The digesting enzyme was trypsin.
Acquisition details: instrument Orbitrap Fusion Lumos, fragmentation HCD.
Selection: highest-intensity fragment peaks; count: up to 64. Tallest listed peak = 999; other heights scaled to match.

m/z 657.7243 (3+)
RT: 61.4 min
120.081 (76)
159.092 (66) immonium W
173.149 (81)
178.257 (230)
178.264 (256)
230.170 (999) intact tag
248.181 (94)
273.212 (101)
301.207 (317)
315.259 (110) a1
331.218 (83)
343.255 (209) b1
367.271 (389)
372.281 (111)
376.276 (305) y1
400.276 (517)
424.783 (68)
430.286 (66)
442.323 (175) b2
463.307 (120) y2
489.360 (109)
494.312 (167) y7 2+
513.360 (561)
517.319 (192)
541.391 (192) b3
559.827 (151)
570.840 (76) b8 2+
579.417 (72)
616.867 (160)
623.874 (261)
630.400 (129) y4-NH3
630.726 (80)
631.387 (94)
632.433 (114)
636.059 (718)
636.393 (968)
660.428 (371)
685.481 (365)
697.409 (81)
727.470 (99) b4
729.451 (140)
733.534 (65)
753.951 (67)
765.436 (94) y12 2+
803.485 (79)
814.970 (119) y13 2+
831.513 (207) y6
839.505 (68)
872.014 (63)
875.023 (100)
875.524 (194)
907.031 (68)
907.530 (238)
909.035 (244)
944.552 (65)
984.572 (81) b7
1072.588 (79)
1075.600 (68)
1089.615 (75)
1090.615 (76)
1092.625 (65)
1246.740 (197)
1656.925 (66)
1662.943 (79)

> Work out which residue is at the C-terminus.
K (lysine).

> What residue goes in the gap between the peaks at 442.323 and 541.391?
Observed 99.068, residue mass 99.068, matched to valine (V).

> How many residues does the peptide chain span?
Its length is 14 residues.

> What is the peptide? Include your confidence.
#1 [TMT6plex]-LVVWAADRPSALSK[TMT6plex] - strong

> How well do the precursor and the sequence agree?
Error -10.5 ppm vs. calculated m/z 657.7312.

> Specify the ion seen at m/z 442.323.
The ion observed at m/z 442.323 is b2. It represents the first 2 residues (LV), charge 1+.